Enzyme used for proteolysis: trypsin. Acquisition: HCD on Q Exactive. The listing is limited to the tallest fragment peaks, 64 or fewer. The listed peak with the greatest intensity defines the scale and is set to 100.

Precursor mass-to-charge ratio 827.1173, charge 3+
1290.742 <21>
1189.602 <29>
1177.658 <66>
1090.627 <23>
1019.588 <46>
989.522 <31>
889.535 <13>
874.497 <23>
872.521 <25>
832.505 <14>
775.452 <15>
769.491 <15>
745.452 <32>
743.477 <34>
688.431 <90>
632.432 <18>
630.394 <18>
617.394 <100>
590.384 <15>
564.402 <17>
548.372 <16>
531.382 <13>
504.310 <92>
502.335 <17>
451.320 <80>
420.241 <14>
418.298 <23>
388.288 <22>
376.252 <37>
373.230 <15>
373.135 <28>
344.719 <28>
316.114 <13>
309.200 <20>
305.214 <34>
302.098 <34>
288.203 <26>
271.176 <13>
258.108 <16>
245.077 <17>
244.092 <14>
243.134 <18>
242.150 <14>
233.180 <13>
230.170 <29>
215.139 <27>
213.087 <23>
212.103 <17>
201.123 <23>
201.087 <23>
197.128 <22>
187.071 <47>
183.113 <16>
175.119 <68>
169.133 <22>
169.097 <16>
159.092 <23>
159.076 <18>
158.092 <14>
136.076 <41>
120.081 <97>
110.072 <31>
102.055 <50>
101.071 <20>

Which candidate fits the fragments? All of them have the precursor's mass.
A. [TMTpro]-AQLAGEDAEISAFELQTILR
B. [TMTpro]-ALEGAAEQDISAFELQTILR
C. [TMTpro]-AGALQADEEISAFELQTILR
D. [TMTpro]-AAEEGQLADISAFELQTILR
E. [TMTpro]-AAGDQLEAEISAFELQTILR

A = [TMTpro]-AQLAGEDAEISAFELQTILR.

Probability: 0.99
Fragment annotation:
ion	m/z
immonium Q	101.071
immonium E	102.055
immonium F	120.081
y1-NH3	158.092
int SA	159.076
y1	175.119
int IS-H2O	183.113
int GE	187.071
int TI-H2O	197.128
int AE	201.087
int IS	201.123
int TI	215.139
int QL	242.150
int EI	243.134
int ED	245.077
int AGE	258.108
y2-NH3	271.176
y2	288.203
int GED	302.098
whole tag	305.214
int EDA	316.114
int AGED	373.135
b1	376.252
y4	502.335
b2	504.310
b3	617.394
y5	630.394
b4	688.431
y6	743.477
b5	745.452
y7	872.521
b6	874.497
b7	989.522
y8	1019.588
y9	1090.627
y10	1177.658
b9	1189.602
y11	1290.742